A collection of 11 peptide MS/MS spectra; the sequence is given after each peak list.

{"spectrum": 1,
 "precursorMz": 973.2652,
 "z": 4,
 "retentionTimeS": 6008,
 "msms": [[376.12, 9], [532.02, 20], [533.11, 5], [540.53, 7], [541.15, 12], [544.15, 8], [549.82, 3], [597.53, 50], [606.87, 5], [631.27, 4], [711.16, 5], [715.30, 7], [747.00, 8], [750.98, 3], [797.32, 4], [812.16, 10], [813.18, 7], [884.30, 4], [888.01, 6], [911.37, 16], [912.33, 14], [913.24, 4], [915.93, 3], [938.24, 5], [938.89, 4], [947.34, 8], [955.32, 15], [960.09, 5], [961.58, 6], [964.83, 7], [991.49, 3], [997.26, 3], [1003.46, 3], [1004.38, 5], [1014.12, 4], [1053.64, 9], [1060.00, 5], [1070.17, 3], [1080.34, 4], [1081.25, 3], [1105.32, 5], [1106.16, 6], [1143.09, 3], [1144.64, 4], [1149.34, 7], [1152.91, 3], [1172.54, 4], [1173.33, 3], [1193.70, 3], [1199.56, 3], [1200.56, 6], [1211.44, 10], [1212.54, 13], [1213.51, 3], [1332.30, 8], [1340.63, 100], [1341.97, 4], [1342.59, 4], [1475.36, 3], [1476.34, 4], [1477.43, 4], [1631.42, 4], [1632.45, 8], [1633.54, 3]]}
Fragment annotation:
376.12 y1
544.15 y3
597.53 b10-H2O^2
715.30 y5
747.00 b13^2
884.30 b7
911.37 y7-NH3
955.32 y16^2
991.49 b18^2
1105.32 y19^2
1143.09 b21-H2O^2
1193.70 b10-H2O
1199.56 y21^2
1211.44 b10
1340.63 y11
Proposed sequence: [TMT6plex]-IVLNGGTLTIPAITSDDAGTYSC[Carbamidomethyl]IANNNVGNPAK[TMT6plex] [very likely, 90%]
Formula: C162[13C]8H279N43[15N]2O56S
Calculated mass: 3889.0297 Da
Mass error: +0.5 ppm
Organism: Mus musculus

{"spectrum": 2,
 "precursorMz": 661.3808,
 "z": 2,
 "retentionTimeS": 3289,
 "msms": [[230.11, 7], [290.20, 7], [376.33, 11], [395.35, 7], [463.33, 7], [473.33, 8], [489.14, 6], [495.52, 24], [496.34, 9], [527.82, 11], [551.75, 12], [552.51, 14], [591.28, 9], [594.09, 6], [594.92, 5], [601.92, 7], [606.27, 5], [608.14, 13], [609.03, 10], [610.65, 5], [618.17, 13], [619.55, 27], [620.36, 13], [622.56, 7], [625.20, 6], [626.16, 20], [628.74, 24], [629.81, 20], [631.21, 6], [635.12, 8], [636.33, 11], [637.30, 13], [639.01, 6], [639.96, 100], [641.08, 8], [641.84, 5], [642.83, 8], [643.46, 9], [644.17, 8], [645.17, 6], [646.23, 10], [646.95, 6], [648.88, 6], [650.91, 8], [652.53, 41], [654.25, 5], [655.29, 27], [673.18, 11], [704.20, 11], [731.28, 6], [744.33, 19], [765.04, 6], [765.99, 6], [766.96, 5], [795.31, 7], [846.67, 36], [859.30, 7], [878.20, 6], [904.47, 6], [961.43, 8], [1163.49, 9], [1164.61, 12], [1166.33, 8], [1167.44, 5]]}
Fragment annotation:
376.33 y1
463.33 y2
489.14 b2
591.28 y3
618.17 b3
652.53 parent-H2O^2
704.20 y4
731.28 b4
859.30 b5
961.43 y6
Proposed sequence: [TMT6plex]-MQELQSK[TMT6plex] [very likely, 90%]
Formula: C51[13C]8H102N12[15N]2O17S
Calculated mass: 1320.7477 Da
Mass error: -0.5 ppm
Organism: Mus musculus

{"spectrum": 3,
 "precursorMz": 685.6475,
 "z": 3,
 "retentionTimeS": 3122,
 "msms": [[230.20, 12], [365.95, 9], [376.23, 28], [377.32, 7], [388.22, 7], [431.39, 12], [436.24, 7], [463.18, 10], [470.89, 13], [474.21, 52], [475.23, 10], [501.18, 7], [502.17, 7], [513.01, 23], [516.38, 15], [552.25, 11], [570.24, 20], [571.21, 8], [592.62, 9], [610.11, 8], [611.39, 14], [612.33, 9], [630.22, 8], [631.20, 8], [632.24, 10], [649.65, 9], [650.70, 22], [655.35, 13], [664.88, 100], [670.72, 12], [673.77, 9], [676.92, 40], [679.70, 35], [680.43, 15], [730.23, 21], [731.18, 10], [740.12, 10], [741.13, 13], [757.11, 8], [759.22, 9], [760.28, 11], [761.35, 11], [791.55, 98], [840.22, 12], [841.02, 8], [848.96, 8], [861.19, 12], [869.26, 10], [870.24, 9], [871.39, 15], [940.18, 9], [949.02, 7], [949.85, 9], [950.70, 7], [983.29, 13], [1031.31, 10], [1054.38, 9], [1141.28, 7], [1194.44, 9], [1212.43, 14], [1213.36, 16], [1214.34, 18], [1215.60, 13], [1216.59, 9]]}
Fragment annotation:
376.23 y1
377.32 y1+i
431.39 y5^2
436.24 b5^2
474.21 b2
475.23 b2+i
513.01 y6^2 or y2
516.38 b6^2
552.25 y3-H2O
570.24 y3
592.62 y7^2
649.65 y8^2
679.70 parent-H2O^3
730.23 y4
731.18 y4+i
757.11 b4
791.55 y10^2
848.96 y11^2
861.19 y5
871.39 b5
1031.31 b6
1194.44 b7
Proposed sequence: [TMT6plex]-EDPWNC[Carbamidomethyl]YMC[Carbamidomethyl]GHK[TMT6plex] [near certain, 99%]
Formula: C83[13C]8H133N21[15N]2O25S3
Calculated mass: 2053.9214 Da
Mass error: -0.4 ppm
Organism: Mus musculus

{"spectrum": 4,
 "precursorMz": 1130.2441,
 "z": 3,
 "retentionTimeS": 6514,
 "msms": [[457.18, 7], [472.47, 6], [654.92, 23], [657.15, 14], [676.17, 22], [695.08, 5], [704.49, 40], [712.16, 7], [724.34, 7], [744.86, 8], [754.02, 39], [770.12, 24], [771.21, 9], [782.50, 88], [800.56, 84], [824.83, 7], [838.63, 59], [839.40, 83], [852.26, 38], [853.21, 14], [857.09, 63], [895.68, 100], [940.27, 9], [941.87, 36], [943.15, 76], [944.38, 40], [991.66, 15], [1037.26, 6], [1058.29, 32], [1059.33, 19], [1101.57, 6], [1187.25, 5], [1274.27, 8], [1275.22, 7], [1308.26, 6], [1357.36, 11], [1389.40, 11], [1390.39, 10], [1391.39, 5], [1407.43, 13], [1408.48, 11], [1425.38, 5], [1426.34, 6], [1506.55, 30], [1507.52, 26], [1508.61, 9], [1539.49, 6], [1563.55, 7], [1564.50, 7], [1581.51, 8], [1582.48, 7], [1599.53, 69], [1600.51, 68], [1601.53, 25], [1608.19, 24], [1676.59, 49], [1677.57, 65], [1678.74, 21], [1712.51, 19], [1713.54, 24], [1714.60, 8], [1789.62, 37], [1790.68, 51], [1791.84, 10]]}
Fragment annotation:
676.17 y5
695.08 y12^2
724.34 b4
800.56 y14^2
852.26 b5
853.21 b5+i
857.09 y15^2
895.68 b14^2
941.87 y17^2
943.15 y8
991.66 y18^2 or b16-H2O^2
1058.29 y9
1059.33 y9+i
1101.57 b18^2
1187.25 y10
1274.27 y11
1275.22 y11+i
1357.36 b23^2
1389.40 y12
1390.39 y12+i
1407.43 b10
1408.48 b10+i
1506.55 b11
1507.52 b11+i
1563.55 b12
1564.50 b12+i
1581.51 y14-H2O
1582.48 y14-H2O+i
1599.53 y14
1600.51 y14+i
1608.19 b27^2
1676.59 b13
1712.51 y15
1713.54 y15+i
1789.62 b14
1790.68 b14+i
Proposed sequence: [TMT6plex]-VTFFQPDDEVVGILPLDSEDPGLC[Carbamidomethyl]EVIR [near certain, 99%]
Formula: C149[13C]4H239N34[15N]O49S
Calculated mass: 3387.7111 Da
Mass error: -0.2 ppm
Organism: Mus musculus

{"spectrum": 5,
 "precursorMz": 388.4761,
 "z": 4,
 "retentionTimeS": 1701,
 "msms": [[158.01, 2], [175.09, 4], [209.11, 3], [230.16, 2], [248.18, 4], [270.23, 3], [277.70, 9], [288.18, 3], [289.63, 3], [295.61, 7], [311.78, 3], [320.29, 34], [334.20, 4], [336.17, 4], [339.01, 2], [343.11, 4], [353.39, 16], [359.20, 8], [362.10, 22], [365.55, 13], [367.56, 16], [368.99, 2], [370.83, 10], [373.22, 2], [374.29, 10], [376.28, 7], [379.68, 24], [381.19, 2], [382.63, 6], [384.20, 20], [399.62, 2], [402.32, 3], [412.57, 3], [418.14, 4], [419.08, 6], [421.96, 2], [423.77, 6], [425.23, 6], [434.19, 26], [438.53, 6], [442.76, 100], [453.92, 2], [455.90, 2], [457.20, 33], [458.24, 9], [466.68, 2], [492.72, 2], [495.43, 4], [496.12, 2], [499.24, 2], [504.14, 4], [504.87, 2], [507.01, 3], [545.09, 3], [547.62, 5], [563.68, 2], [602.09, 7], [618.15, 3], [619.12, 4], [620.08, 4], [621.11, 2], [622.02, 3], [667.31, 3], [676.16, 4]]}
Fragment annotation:
175.09 y1
277.70 b3^2
288.18 y2
343.11 b1
374.29 y6^2
384.20 parent-H2O^4
425.23 y3
442.76 y7^2
457.20 b2
458.24 b2+i
667.31 b4
Proposed sequence: [TMT6plex]-LNPIHAHNHLR [near certain, 99%]
Formula: C66[13C]4H112N23[15N]O16
Calculated mass: 1549.8793 Da
Mass error: -2.6 ppm
Organism: Mus musculus

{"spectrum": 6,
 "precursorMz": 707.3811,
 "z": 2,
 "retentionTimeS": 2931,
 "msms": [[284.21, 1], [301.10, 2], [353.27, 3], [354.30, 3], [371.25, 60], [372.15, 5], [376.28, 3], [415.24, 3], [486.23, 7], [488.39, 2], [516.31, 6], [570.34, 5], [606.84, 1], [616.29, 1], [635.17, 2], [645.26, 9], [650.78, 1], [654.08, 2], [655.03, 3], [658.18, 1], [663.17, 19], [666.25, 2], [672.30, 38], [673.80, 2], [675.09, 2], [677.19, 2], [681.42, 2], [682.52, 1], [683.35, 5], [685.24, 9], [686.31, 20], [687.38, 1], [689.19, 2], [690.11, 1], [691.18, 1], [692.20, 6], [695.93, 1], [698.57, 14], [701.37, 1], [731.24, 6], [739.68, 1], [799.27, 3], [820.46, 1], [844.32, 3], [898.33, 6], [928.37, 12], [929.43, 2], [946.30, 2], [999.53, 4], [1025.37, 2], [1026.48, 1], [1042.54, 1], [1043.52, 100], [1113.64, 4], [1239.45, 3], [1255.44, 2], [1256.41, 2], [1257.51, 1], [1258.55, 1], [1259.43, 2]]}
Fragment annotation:
353.27 y3-H2O
354.30 y3-NH3
371.25 y3
372.15 y3+i
415.24 b2
486.23 y4
516.31 b3
683.35 b5-NH3
698.57 parent-H2O^2
898.33 y8
928.37 b7
929.43 b7+i
999.53 y9
1025.37 b8-H2O
1043.52 b8
1113.64 y10
Proposed sequence: [TMT6plex]-ANTPSVEDPVR [near certain, 99%]
Formula: C57[13C]4H101N16[15N]O21
Calculated mass: 1412.7462 Da
Mass error: +1.0 ppm
Organism: Mus musculus

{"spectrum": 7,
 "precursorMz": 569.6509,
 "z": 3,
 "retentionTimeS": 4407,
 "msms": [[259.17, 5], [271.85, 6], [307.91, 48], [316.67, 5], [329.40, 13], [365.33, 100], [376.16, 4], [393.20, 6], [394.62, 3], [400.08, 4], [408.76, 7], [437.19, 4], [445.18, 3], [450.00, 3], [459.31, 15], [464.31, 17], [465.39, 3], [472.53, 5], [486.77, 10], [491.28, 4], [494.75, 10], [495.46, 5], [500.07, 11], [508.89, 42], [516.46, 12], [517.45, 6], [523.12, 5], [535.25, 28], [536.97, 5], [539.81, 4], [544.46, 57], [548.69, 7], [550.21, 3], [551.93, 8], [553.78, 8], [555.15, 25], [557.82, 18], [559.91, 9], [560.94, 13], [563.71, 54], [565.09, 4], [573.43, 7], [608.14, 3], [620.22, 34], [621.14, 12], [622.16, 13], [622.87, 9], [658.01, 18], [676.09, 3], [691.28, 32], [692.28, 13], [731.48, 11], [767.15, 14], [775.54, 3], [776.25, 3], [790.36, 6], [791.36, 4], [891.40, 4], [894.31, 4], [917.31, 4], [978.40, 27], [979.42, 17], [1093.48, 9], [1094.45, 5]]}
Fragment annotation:
307.91 b3^2
365.33 b4^2
376.16 y3-NH3
393.20 y3
408.76 b5^2
459.31 b6^2
464.31 y4
465.39 y4+i
508.89 b7^2
535.25 b8-H2O^2
544.46 b8^2
620.22 y6
621.14 y6+i
622.16 b10^2
658.01 b11^2
691.28 y7
692.28 y7+i
731.48 b12^2
767.15 b13^2
790.36 y8
791.36 y8+i
891.40 y9
917.31 b6
978.40 y10
979.42 y10+i
1093.48 y11
1094.45 y11+i
Proposed sequence: [TMT6plex]-RLDDSTVAGVAFAR [near certain, 99%]
Formula: C71[13C]4H124N21[15N]O23
Calculated mass: 1705.9314 Da
Mass error: -0.3 ppm
Organism: Mus musculus

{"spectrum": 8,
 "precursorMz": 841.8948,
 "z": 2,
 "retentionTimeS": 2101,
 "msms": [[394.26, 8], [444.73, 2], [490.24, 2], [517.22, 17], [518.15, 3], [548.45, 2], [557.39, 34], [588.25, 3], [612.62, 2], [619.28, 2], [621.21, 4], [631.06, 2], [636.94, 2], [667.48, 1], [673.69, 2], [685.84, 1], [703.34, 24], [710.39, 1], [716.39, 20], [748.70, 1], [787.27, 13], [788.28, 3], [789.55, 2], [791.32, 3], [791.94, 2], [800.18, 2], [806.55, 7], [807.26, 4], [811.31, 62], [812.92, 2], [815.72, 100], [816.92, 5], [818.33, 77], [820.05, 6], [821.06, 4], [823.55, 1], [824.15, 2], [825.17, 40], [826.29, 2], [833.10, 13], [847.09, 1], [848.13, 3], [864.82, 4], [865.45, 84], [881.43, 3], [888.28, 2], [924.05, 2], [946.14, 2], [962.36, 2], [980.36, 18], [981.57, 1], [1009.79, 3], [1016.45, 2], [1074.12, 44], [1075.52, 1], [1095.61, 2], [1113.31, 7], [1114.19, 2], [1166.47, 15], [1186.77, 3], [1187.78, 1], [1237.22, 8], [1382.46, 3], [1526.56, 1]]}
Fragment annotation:
517.22 b3
518.15 b3+i
588.25 b4
703.34 b5
818.33 b6
833.10 parent-H2O^2
865.45 y8
962.36 y9-H2O
980.36 y9
1016.45 b8
1166.47 y11
1382.46 y13
Proposed sequence: [TMT6plex]-ATDADDPTYGNSAR [very likely, 90%]
Formula: C66[13C]4H108N19[15N]O28
Calculated mass: 1681.7746 Da
Mass error: +0.2 ppm

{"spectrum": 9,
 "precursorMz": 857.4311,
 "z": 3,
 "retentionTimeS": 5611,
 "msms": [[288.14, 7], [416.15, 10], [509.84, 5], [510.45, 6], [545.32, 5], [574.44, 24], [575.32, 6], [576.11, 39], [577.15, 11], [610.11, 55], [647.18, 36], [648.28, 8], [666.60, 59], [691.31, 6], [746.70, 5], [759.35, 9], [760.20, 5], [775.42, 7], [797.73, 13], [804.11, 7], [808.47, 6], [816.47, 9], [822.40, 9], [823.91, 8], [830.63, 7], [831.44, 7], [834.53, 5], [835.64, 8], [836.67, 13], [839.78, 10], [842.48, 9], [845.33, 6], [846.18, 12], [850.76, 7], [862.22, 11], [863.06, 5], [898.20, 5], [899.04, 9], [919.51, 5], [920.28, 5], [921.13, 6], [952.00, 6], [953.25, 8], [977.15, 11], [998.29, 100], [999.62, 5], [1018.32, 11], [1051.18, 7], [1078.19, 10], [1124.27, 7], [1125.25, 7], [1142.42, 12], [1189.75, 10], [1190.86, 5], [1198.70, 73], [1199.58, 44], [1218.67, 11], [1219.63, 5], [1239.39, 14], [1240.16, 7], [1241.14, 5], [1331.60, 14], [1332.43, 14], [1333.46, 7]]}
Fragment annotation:
288.14 y2
416.15 y3
545.32 b3
576.11 y4
577.15 y4+i
647.18 y5
648.28 y5+i
666.60 b10^2
759.35 b5
760.20 b5+i
797.73 b12^2
845.33 y7-NH3
862.22 y7
863.06 y7+i
919.51 b6
998.29 b16^2
1018.32 b7
1078.19 b17^2
1124.27 y9
1142.42 b18^2
1198.70 b19^2
1239.39 y10
1331.60 b10
1332.43 b10+i
Proposed sequence: [TMT6plex]-TTLTLC[Carbamidomethyl]VEAIDFDSQAC[Carbamidomethyl]QLR [near certain, 99%]
Formula: C106[13C]4H181N28[15N]O37S2
Calculated mass: 2569.2719 Da
Mass error: -0.2 ppm
Organism: Mus musculus

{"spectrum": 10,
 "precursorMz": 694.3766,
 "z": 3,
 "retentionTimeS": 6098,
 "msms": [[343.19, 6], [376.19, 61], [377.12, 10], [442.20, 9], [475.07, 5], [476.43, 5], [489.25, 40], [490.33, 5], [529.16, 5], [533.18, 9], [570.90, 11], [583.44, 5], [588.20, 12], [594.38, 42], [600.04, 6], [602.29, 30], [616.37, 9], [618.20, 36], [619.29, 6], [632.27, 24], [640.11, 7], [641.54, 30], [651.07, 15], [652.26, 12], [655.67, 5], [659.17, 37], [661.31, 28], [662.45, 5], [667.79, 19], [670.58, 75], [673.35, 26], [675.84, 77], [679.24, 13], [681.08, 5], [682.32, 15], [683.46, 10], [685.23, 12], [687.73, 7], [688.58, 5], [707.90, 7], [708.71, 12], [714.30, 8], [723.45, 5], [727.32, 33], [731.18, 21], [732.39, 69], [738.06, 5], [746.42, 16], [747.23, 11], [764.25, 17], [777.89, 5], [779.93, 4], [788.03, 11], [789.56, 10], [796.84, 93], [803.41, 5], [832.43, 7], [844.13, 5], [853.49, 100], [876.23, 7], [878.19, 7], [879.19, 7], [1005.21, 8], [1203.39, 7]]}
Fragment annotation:
376.19 y1
377.12 y1+i
489.25 y2
490.33 y2+i
533.18 y7^2
588.20 a4
602.29 b10^2
616.37 b4
618.20 y3 or y9^2
675.84 b11^2
714.30 y4-NH3
723.45 b12-H2O^2
731.18 y4
732.39 b12^2
788.03 b13-H2O^2
796.84 b13^2
853.49 b14^2
1203.39 b10
Proposed sequence: [TMT6plex]-SVAETENGDAFLELK[TMT6plex] [very likely, 90%]
Formula: C86[13C]8H151N19[15N]2O31
Calculated mass: 2080.1094 Da
Mass error: -0.7 ppm
Organism: Mus musculus

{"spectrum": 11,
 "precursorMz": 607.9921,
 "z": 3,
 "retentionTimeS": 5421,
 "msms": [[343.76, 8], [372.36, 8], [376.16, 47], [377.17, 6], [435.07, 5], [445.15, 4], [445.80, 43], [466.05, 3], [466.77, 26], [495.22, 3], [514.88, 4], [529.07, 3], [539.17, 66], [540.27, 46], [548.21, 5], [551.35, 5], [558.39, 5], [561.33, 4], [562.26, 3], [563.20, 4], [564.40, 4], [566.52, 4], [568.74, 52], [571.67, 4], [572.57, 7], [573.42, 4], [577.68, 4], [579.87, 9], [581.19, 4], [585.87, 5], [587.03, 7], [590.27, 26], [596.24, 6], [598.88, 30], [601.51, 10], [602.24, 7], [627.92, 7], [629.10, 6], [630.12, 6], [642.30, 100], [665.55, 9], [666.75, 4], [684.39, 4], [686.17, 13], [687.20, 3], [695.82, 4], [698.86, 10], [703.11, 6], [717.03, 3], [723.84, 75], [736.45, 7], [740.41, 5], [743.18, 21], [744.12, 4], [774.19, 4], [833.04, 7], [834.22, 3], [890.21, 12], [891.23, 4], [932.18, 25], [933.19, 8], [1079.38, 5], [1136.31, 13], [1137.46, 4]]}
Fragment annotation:
376.16 y1
377.17 y1+i
445.80 y5^2
466.77 b5^2
495.22 y6^2
539.17 y2
568.74 b7^2
642.30 b8^2
686.17 y3
687.20 y3+i
723.84 b9^2
743.18 y4
744.12 y4+i
833.04 b4
834.22 b4+i
890.21 y5
891.23 y5+i
932.18 b5
933.19 b5+i
1079.38 b6
1136.31 b7
1137.46 b7+i
Proposed sequence: [TMT6plex]-YYNYVFGFYK[TMT6plex] [near certain, 99%]
Formula: C87[13C]8H126N14[15N]2O20
Calculated mass: 1820.9543 Da
Mass error: +0.1 ppm
Organism: Mus musculus

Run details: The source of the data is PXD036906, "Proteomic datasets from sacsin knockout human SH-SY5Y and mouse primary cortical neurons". The sample analysed here came from Mus musculus. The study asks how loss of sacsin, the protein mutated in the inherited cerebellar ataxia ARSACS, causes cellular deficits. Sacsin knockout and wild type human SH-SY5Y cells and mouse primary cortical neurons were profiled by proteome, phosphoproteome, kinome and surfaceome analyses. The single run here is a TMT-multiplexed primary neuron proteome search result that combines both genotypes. The enzyme used for digestion was trypsin. Ion dissociation was performed by CID. Expect fragment mass errors of up to 0.5 m/z.